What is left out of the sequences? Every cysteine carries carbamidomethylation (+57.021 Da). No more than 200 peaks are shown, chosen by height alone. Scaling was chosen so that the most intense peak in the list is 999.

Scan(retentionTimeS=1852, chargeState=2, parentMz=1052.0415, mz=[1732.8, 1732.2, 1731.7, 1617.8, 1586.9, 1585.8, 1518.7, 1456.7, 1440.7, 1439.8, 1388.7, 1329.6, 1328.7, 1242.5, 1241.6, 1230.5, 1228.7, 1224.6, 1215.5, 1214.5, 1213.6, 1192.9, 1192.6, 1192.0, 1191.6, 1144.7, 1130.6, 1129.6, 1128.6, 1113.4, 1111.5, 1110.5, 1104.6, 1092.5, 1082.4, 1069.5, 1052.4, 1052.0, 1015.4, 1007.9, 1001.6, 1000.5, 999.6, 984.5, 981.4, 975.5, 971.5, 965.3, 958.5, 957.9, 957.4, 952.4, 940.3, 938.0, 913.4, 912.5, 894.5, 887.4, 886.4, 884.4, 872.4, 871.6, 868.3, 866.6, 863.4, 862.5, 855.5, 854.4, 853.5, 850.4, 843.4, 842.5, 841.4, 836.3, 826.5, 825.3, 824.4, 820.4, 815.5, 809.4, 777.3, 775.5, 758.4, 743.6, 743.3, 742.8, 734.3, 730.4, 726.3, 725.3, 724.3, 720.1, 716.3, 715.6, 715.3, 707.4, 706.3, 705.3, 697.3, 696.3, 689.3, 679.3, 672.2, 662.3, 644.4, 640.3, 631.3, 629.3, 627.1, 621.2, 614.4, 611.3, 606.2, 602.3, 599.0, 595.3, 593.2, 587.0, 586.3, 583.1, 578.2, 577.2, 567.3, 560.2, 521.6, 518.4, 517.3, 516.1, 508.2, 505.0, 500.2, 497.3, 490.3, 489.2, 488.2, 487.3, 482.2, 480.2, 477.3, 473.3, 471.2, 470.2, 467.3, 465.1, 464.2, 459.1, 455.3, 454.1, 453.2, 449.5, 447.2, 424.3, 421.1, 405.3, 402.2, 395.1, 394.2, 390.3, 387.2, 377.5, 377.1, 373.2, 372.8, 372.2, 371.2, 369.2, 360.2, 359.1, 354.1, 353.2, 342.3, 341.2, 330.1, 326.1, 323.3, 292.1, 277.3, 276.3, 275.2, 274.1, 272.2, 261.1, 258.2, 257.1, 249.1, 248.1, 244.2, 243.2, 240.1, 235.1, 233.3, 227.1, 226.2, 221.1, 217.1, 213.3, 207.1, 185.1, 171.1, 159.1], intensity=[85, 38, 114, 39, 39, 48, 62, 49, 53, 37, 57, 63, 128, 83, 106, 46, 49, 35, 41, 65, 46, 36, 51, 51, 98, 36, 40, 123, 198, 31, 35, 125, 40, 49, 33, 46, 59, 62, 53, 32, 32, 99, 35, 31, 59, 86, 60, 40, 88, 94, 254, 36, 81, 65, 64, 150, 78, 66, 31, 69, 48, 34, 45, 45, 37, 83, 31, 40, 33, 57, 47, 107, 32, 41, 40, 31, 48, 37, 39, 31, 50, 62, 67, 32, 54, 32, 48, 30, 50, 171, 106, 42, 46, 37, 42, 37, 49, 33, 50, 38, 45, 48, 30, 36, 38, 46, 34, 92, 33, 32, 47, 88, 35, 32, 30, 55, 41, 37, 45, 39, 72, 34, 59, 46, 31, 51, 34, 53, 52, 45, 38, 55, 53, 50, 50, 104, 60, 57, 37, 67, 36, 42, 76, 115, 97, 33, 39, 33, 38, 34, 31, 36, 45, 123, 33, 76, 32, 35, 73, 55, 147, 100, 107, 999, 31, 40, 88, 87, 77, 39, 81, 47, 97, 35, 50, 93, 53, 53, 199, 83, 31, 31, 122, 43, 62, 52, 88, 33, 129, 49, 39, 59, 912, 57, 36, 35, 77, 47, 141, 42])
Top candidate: LGSFLEQHSELFEVDPKK
Posterior probability: 0.99
Error: +0.0 ppm; Intensity explained: 30%; Backbone bonds with an ion: 15 of 17; Protein match: Nucleoplasmin-like domain-containing protein (CHLRE_12g551050v5, A0A2K3D658); Location: 353-370; Precursor neutral mass: 2102.068 Da
What each peak is: 372.2 -> y3 | 275.2 -> y2 | 1128.6 -> b10 | 912.5 -> b8 | 171.1 -> b2 | 240.1 -> b3-H2O | 1328.7 -> y11 | 1110.5 -> b10-H2O | 1129.6 -> b10 isotope | 405.3 -> b4 | 258.2 -> b3 | 1731.7 -> b15 | 1241.6 -> b11 | 487.3 -> y4 | 1191.6 -> y10 | 629.3 -> b6-H2O | 975.5 -> y8 | 1242.5 -> b11 isotope | 862.5 -> y7 | 894.5 -> b8-H2O | 387.2 -> b4-H2O | 758.4 -> b7-NH3 | 913.4 -> b8 isotope | 1329.6 -> y11 isotope | 775.5 -> b7 | 1388.7 -> b12 | 490.3 -> a5 | 518.4 -> b5 | 1456.7 -> y12 | 1585.8 -> y13 | 586.3 -> y5 | 1104.6 -> y9 | 1586.9 -> y13 isotope | 1439.8 -> y12-NH3 | 863.4 -> y7 isotope | 999.6 -> b9 | 1224.6 -> b11-NH3

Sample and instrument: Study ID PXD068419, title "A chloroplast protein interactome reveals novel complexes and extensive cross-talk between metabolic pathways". The sample derives from Chlamydomonas reinhardtii. Sample details: material: cells; genotype: expressing Venus-3xFLAG-tagged chloroplast protein; treatment: anti-FLAG affinity purification; medium: TP medium, air bubbling, 150 umol photons m-2 s-1 light; extract: FLAG pull-down eluate, in-gel tryptic digest. Digest: trypsin. Acquisition instrument: Orbitrap Fusion Lumos. Fragment tolerance: 0.5 m/z.